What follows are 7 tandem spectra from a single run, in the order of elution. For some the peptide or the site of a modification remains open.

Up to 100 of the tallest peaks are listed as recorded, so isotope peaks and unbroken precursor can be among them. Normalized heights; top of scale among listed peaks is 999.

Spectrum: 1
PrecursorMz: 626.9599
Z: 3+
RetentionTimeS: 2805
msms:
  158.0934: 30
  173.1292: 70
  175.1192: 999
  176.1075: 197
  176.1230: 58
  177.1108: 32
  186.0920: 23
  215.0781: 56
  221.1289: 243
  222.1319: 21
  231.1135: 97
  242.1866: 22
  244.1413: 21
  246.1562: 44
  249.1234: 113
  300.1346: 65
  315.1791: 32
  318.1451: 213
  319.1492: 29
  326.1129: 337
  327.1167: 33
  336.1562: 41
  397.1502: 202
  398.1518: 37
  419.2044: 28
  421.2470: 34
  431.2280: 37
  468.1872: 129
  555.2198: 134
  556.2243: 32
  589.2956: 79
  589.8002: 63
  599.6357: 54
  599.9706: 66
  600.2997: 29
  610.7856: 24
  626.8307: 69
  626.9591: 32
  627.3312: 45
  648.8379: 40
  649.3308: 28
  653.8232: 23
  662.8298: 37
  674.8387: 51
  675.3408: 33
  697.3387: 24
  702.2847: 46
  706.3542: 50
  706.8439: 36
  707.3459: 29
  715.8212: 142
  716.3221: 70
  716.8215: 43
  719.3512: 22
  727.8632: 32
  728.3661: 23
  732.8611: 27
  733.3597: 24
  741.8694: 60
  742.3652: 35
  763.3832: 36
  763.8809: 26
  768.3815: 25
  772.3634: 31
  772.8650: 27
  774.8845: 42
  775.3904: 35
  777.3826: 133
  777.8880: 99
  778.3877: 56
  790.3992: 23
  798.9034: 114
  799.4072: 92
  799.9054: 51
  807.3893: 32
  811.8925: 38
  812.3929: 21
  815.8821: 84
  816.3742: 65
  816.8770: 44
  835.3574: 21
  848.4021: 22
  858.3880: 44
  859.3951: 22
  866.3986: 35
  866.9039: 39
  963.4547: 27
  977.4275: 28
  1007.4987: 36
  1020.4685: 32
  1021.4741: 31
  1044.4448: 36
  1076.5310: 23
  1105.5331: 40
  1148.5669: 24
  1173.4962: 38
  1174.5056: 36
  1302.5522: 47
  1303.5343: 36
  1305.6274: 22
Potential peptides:
1. FTSIKEEADRFSAAC[Trioxidation]R - probable, 90%
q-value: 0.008
From protein: Adhesin domain-containing protein (Esi_0024_0144, D8LJ91)
Protein positions: 31-46
Fragment ions:
y1-NH3 158.0934
y1 175.1192
y1+i 176.1230
a2 221.1289
a2+i 222.1319
b2-H2O 231.1135
internal IK 242.1866
b2 249.1234
b3-H2O 318.1451
b3-H2O+i 319.1492
y2 326.1129
y2+i 327.1167
b3 336.1562
y3 397.1502
y3+i 398.1518
internal DRF 419.2044
b4-H2O 431.2280
y4 468.1872
y5 555.2198
y5+i 556.2243
b10(2+) 589.2956
b10(2+)+i 589.8002
prec(3+) 626.9591
b11-H2O(2+) 653.8232
b11(2+) 662.8298
b12-H2O(2+) 697.3387
y6 702.2847
y12(2+) 715.8212
y12(2+)+i 716.3221
y12(2+)+2i 716.8215
b13-H2O(2+) 732.8611
b13-H2O(2+)+i 733.3597
b13(2+) 741.8694
b13(2+)+i 742.3652
b14-H2O(2+) 768.3815
y13(2+) 772.3634
y13(2+)+i 772.8650
b14(2+) 777.3826
b14(2+)+i 777.8880
b14(2+)+2i 778.3877
y14(2+) 815.8821
y7 858.3880
y7+i 859.3951
y15(2+) 866.3986
y15(2+)+i 866.9039
y9 1044.4448
y10 1173.4962
y10+i 1174.5056

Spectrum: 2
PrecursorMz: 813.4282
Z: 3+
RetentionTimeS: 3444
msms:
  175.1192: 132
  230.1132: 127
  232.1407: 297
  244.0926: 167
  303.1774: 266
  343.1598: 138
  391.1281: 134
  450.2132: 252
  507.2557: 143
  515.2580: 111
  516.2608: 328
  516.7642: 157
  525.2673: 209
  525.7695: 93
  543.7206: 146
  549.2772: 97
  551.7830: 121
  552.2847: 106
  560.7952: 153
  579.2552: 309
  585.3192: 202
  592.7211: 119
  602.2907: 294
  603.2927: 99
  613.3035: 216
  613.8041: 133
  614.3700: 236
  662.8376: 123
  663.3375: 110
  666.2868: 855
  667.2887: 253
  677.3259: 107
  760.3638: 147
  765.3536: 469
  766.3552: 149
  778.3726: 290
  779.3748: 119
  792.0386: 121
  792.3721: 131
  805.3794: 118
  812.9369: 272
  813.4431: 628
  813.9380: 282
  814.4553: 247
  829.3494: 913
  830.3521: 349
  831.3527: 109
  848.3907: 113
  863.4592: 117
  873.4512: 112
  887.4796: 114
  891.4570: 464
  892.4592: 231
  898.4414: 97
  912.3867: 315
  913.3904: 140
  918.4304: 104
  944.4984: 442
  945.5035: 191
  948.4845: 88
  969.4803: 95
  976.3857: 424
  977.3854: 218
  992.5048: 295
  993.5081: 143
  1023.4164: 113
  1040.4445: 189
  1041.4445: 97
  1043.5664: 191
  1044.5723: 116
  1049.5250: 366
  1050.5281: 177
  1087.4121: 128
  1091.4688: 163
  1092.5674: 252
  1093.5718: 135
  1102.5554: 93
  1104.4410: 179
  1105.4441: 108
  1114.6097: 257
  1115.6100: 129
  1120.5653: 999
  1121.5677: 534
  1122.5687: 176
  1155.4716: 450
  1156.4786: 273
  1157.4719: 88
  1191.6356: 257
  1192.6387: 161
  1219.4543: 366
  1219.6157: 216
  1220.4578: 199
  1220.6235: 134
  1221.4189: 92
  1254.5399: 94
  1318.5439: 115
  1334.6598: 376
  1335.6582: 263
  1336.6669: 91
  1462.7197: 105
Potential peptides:
1. M[Oxidation]RPLAPSEAQQVAVGC[Propionamide]VPIAASR - unlikely, 35%
Fragment ions:
y1 175.1192
b10(2+) 549.2772
b5 585.3192
b11(2+) 613.3035
b11(2+)+i 613.8041
y6 614.3700
b12(2+) 662.8376
b12(2+)+i 663.3375
y8 887.4796
b8 898.4414
y9 944.4984
y9+i 945.5035
b9 969.4803
y10 1043.5664
y10+i 1044.5723
y11 1114.6097
y11+i 1115.6100

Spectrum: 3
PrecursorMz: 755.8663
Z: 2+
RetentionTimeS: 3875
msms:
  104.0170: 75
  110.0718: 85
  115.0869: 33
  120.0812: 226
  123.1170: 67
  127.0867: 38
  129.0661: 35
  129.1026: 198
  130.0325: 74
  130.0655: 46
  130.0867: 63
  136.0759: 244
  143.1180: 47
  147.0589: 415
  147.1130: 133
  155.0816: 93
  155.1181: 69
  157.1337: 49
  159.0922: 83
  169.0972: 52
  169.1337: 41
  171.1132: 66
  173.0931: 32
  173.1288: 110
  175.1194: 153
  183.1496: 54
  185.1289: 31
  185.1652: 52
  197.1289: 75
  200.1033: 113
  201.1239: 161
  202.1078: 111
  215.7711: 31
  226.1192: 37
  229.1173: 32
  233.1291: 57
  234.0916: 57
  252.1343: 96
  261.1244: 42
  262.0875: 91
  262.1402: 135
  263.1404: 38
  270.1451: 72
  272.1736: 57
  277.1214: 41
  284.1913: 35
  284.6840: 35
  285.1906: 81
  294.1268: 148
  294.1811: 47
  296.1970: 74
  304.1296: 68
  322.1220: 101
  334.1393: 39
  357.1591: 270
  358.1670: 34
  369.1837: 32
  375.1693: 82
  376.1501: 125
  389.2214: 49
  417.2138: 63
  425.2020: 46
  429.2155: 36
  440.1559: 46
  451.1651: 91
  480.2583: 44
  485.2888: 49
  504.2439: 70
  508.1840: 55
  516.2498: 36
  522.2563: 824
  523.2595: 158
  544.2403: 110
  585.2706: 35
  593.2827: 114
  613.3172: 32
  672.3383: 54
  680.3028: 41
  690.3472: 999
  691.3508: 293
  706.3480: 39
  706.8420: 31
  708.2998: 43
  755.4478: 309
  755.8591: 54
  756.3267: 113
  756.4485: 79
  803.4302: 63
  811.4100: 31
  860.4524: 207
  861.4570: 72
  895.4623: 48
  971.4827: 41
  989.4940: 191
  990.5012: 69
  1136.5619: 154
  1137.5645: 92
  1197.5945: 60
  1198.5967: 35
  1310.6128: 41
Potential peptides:
1. LSC[Propionamide]FEGIPAPYDK - probable, 90%
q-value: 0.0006
From protein: 60S ribosomal protein L13a (Esi_0008_0066, D7G6W9)
Protein positions: 101-113
Fragment ions:
immonium F 120.0812
y1-H2O 129.1026
y1-NH3 130.0867
immonium Y 136.0759
internal GI-CO 143.1180
y1 147.1130
internal PA 169.0972
internal GI 171.1132
a2 173.1288
b2 201.1239
internal PY-CO 233.1291
internal SC[Propionamide]-CO 234.0916
internal PY 261.1244
internal SC[Propionamide] 262.0875
y2 262.1402
internal C[Propionamide]F-CO 294.1268
internal C[Propionamide]F 322.1220
internal FEG 334.1393
b3-H2O 357.1591
b3 375.1693
internal PYD 376.1501
y3 425.2020
internal PAPY 429.2155
internal C[Propionamide]FE 451.1651
y4-H2O 504.2439
internal C[Propionamide]FEG 508.1840
y4 522.2563
y4+i 523.2595
internal PAPYD 544.2403
y6-H2O 672.3383
y6 690.3472
y6+i 691.3508
b6 708.2998
y7 803.4302
y8 860.4524
y8+i 861.4570
y10 1136.5619
y10+i 1137.5645
y11 1310.6128

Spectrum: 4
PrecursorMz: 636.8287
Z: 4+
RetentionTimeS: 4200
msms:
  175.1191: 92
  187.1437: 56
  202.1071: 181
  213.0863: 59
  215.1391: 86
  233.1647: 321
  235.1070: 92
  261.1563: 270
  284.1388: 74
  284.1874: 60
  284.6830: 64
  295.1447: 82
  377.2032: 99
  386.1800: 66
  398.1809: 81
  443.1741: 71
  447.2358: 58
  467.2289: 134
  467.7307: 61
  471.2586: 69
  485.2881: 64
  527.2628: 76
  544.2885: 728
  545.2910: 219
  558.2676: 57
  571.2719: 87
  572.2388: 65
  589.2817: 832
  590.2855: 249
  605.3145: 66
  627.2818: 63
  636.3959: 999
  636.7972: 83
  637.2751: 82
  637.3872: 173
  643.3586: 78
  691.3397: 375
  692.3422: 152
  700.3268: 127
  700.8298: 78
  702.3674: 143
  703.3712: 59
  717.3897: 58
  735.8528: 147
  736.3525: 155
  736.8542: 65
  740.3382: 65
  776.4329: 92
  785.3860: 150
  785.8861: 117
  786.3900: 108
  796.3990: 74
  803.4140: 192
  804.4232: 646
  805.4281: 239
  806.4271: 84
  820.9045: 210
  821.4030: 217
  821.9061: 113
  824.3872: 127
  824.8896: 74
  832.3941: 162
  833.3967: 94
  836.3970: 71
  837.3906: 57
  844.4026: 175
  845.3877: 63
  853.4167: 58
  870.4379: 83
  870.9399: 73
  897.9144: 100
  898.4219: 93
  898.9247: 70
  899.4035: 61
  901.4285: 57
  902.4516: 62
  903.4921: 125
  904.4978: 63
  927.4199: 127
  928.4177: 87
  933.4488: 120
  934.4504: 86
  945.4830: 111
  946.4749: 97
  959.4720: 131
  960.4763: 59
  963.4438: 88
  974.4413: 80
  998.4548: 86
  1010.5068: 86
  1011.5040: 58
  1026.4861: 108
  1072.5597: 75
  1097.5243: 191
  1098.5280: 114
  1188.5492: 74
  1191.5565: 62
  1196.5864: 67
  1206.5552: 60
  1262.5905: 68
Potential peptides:
1. KVQDYGIVAVC[Carbamidomethyl]THLGC[Carbamidomethyl]VVPWNK selected as M+1 - confident, 99%
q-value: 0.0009
From protein: plastoquinol--plastocyanin reductase (PETC, D7FL45)
Protein positions: 144-165
Fragment ions:
y2 261.1563
internal PWN 398.1809
y3 447.2358
b4 471.2586
y4-NH3 527.2628
y4 544.2885
y4+i 545.2910
y10(2+) 605.3145
y5 643.3586
b6 691.3397
b6+i 692.3422
y12(2+) 735.8528
y12(2+)+i 736.3525
y12(2+)+2i 736.8542
a7 776.4329
y13(2+) 785.3860
y13(2+)+i 785.8861
y13(2+)+2i 786.3900
b7 804.4232
b7+i 805.4281
b7+2i 806.4271
y14(2+) 820.9045
y14(2+)+i 821.4030
y14(2+)+2i 821.9061
y15(2+) 870.4379
y15(2+)+i 870.9399
b16(2+) 901.4285
y7 902.4516
b8 903.4921
b8+i 904.4978
y17-H2O(2+) 946.4749
y8 959.4720
y8+i 960.4763
y9 1072.5597

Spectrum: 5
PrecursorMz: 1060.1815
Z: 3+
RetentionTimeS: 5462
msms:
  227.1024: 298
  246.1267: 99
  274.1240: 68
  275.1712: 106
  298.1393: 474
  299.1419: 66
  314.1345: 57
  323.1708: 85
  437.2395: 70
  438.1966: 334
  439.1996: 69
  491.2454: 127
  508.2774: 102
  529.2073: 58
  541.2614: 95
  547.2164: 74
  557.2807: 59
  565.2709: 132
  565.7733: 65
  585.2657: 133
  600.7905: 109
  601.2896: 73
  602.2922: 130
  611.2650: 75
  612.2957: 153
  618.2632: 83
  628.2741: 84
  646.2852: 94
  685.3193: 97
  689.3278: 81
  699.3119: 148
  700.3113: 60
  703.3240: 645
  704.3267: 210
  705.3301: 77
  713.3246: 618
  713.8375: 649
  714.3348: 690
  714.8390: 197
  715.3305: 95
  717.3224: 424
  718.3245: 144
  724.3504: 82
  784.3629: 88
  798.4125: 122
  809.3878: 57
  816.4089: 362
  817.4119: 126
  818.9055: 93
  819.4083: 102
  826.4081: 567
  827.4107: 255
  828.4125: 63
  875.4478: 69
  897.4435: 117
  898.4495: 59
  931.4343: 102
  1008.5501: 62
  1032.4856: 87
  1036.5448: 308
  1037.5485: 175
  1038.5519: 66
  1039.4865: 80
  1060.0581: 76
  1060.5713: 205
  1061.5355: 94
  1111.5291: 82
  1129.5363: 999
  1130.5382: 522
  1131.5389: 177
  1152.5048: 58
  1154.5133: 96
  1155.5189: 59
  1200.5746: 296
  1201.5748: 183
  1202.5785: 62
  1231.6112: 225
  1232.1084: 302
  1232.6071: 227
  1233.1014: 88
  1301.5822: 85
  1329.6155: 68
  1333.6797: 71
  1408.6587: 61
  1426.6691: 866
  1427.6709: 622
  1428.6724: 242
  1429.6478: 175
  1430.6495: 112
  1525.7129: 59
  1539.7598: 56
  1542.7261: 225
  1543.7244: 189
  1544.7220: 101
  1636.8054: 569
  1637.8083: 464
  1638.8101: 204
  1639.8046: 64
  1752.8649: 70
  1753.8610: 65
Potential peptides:
1. C[Propionamide]VGTDVAPPQDFQLPLPEAPTDLPDTDGAK - likely, 70%
Fragment ions:
internal PE 227.1024
y5(2+) 246.1267
b2 274.1240
y3 275.1712
internal PEA 298.1393
internal PEA+i 299.1419
internal PTD 314.1345
internal PPQ 323.1708
internal PLPE 437.2395
internal PPQD 438.1966
internal PPQD+i 439.1996
y5 491.2454
internal PLPEA 508.2774
b5-H2O 529.2073
b5 547.2164
y11(2+) 565.2709
y11(2+)+i 565.7733
internal PPQDF 585.2657
y12(2+) 600.7905
y12(2+)+i 601.2896
internal PEAPTD 611.2650
b6-H2O 628.2741
b6 646.2852
y7-H2O 685.3193
a7 689.3278
b7-H2O 699.3119
b7-H2O+i 700.3113
y7 703.3240
y7+i 704.3267
y7+2i 705.3301
internal PPQDFQ 713.3246
y14(2+) 713.8375
y14(2+)+i 714.3348
y14(2+)+2i 714.8390
b7 717.3224
b7+i 718.3245
y8 816.4089
y8+i 817.4119
y16(2+) 818.9055
y16(2+)+i 819.4083
y17(2+) 875.4478
y9 931.4343
y10 1032.4856
b10 1039.4865
y11-H2O 1111.5291
y11 1129.5363
y11+i 1130.5382
y11+2i 1131.5389
b11 1154.5133
b11+i 1155.5189
y12 1200.5746
y12+i 1201.5748
y12+2i 1202.5785
y23(2+) 1231.6112
y23(2+)+i 1232.1084
y23(2+)+2i 1232.6071
y23(2+)+3i 1233.1014
b12 1301.5822
y13 1329.6155
y14-H2O 1408.6587
y14 1426.6691
y14+i 1427.6709
y14+2i 1428.6724
b13 1429.6478
b13+i 1430.6495
y15 1539.7598
b14 1542.7261
b14+i 1543.7244
b14+2i 1544.7220
y16 1636.8054
y16+i 1637.8083
y16+2i 1638.8101
y16+3i 1639.8046
b16 1752.8649
b16+i 1753.8610

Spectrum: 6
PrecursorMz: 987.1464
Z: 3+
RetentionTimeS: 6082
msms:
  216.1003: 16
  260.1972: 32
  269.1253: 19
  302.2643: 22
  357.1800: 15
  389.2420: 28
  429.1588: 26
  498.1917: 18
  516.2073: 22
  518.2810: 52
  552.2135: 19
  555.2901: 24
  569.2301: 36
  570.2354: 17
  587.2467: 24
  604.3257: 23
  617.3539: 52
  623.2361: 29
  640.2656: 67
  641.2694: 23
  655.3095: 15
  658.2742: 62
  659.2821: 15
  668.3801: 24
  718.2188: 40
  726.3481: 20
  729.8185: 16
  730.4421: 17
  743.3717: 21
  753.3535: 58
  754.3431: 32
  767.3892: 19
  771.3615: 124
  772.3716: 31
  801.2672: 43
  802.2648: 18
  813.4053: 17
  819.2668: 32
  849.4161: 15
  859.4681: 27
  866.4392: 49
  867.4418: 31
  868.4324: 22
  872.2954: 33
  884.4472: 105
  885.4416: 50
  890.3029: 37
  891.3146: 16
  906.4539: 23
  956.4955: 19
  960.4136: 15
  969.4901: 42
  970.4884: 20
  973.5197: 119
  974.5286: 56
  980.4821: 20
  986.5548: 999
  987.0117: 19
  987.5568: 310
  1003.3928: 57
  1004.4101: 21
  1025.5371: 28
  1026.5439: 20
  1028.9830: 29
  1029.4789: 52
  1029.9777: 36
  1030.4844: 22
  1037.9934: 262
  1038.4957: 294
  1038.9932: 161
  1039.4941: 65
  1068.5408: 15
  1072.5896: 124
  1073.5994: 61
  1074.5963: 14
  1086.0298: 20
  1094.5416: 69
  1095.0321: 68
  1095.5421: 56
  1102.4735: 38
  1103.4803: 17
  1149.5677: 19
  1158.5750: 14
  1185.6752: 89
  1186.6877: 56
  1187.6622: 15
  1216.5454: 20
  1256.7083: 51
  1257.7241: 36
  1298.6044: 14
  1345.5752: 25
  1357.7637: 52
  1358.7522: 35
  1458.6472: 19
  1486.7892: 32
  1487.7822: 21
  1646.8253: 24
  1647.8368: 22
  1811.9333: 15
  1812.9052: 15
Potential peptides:
1. SEGGGQAAIIPGNC[Carbamidomethyl]C[Carbamidomethyl]ETALVNEIVEELK selected as M+1 - confident, 99%
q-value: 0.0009
From protein: Uncharacterized protein (Esi_0372_0025, D8LLU5)
Protein positions: 96-123
Fragment ions:
y2 260.1972
internal PGN 269.1253
internal NEI 357.1800
y3 389.2420
internal PGNC[Carbamidomethyl] 429.1588
b6-H2O 498.1917
b6 516.2073
y4 518.2810
b7-H2O 569.2301
b7-H2O+i 570.2354
b7 587.2467
y5 617.3539
b8-H2O 640.2656
b8-H2O+i 641.2694
b8 658.2742
b8+i 659.2821
y6 730.4421
a9 743.3717
b9-H2O 753.3535
b9-NH3 754.3431
b9 771.3615
b9+i 772.3716
y7 859.4681
b10-H2O 866.4392
b10-H2O+i 867.4418
b10 884.4472
y8-NH3 956.4955
y8 973.5197
y8+i 974.5286
y18-H2O(2+) 1028.9830
y18-NH3(2+) 1029.4789
y18-NH3(2+)+i 1029.9777
y18-NH3(2+)+2i 1030.4844
y18(2+) 1037.9934
y18(2+)+i 1038.4957
y18(2+)+2i 1038.9932
y18(2+)+3i 1039.4941
y9 1072.5896
y9+i 1073.5994
y9+2i 1074.5963
y19-NH3(2+) 1086.0298
y19(2+) 1094.5416
y10 1185.6752
y10+i 1186.6877
y11 1256.7083
y12 1357.7637
y13 1486.7892
y13+i 1487.7822
y14 1646.8253
y14+i 1647.8368

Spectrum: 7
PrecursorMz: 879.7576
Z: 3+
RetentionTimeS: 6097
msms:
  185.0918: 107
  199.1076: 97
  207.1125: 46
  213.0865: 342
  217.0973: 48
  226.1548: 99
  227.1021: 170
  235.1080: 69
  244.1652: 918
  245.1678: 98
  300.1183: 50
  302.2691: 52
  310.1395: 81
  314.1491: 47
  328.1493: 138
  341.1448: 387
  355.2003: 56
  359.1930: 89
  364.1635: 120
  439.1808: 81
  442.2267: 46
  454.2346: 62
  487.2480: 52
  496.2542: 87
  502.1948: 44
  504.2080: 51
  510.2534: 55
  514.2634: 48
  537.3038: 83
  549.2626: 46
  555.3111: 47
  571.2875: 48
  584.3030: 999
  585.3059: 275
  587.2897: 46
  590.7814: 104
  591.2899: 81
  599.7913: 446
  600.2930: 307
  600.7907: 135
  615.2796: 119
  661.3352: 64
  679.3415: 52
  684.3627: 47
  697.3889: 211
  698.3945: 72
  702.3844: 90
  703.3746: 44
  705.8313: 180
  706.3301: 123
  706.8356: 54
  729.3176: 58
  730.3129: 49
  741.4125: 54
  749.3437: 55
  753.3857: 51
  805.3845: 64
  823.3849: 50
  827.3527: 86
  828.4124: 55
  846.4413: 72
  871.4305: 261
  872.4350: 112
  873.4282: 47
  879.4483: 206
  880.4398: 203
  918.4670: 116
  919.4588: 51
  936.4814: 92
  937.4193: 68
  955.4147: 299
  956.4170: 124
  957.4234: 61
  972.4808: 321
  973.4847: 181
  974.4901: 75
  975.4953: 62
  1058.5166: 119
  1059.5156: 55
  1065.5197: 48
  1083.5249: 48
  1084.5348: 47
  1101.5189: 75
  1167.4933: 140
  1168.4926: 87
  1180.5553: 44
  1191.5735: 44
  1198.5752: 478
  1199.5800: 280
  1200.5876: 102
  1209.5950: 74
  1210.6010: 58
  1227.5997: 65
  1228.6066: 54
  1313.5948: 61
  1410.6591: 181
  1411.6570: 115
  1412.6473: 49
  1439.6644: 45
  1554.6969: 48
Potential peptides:
1. FSFPSLGSLFGSPDPETC[Propionamide]LPQDPK - probable, 90%
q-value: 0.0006
From protein: Lipoxygenase (LOX1, D7G112)
Protein positions: 168-191
Fragment ions:
internal PS 185.0918
internal PE-CO 199.1076
a2 207.1125
internal PD 213.0865
b2-H2O 217.0973
y2-H2O 226.1548
internal PE 227.1021
b2 235.1080
y2 244.1652
y2+i 245.1678
internal SPD 300.1183
internal PDP 310.1395
internal PET 328.1493
internal PQD 341.1448
y3 359.1930
b3-H2O 364.1635
internal PDPE 439.1808
internal PSLGS 442.2267
y4 487.2480
internal PETC[Propionamide] 502.1948
internal PSLGSL 555.3111
y5 584.3030
y5+i 585.3059
y10-H2O(2+) 590.7814
y10(2+) 599.7913
y10(2+)+i 600.2930
y10(2+)+2i 600.7907
internal PETC[Propionamide]L 615.2796
b6-H2O 661.3352
b6 679.3415
y6 697.3889
y6+i 698.3945
y12(2+) 705.8313
y12(2+)+i 706.3301
y12(2+)+2i 706.8356
y13(2+) 749.3437
b8-H2O 805.3845
b8 823.3849
y7 871.4305
y7+i 872.4350
b9-H2O 918.4670
b9 936.4814
y8 972.4808
y8+i 973.4847
y8+2i 974.4901
y8+3i 975.4953
b10-H2O 1065.5197
y9-H2O 1083.5249
y9-H2O+i 1084.5348
y9 1101.5189
y10-H2O 1180.5553
y10 1198.5752
y10+i 1199.5800
y10+2i 1200.5876
b12-H2O 1209.5950
b12-H2O+i 1210.6010
b12 1227.5997
b12+i 1228.6066
y11 1313.5948
y12 1410.6591
y12+i 1411.6570
b14 1439.6644
y14 1554.6969

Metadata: The material is from Ectocarpus siliculosus. The study surveys histone post-translational modifications in the brown alga Ectocarpus by mass spectrometry of gel-purified histones. It combines this census with ChIP-seq and RNA-seq of sporophyte and gametophyte generations to relate histone marks to generation-biased gene expression. The deposited runs are identification runs. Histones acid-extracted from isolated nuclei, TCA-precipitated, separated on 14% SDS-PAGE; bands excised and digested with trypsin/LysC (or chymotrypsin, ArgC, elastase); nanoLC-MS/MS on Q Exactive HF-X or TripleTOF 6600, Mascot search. Sample conditions: strain: Ec32; material: histones from isolated nuclei; extract: acid-extracted histones, SDS-PAGE gel band, protease digest. Proteins were subjected to digestion with trypsin. The mass spectrometer used was Q Exactive HF-X, with HCD as the fragmentation method.